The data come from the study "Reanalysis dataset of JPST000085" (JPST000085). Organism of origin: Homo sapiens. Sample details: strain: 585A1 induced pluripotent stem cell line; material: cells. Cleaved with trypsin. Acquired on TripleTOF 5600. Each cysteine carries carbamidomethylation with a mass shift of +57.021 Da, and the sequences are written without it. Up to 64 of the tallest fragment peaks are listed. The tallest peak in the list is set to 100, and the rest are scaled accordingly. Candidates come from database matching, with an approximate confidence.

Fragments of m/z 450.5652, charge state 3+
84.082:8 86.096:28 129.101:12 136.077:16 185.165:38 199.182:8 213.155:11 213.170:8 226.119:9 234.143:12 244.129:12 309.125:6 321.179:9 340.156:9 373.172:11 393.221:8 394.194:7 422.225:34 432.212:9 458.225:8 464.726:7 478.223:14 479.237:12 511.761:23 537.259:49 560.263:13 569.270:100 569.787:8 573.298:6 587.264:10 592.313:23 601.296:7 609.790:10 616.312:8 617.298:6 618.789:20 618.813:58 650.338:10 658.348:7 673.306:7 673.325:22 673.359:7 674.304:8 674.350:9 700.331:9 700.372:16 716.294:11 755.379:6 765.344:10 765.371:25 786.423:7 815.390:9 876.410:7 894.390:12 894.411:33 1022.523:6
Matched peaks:
y2+ +SK 234.14
y3+ +S 321.18
y4+ +T 422.23
y5+ +D 537.26
y6+ +I 650.34
y7+ +D 765.37
y8+ +E 894.41
y9+ +K 1022.52
y9++ 511.76
y10++ +D 569.27
y11++ +V 618.81
b8++ 464.73
y8-H2O+ 876.41
y10-H2O++ 560.26
y11-H2O++ 609.79
a2+ 185.17
internal DK 244.13
internal DKE 373.17
imm. K-NH3 84.08
imm. L/I 86.10
Best match: LVDKEDIDTSSK
Certainty: almost certain
Next best: n/a
Elemental formula: C56H96N14O24
Calculated mass: 1348.6722 Da
Precursor error: +1.2 ppm
Share of listed intensity explained: 57%
Bonds covered: 10 of 11
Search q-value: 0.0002
From protein: RNA-binding protein 6 (RBM6, P78332)
Location: 1043-1054
Organism: Homo sapiens
Neutral mass: 1348.674 Da
Stretches of unproven order: S11-K12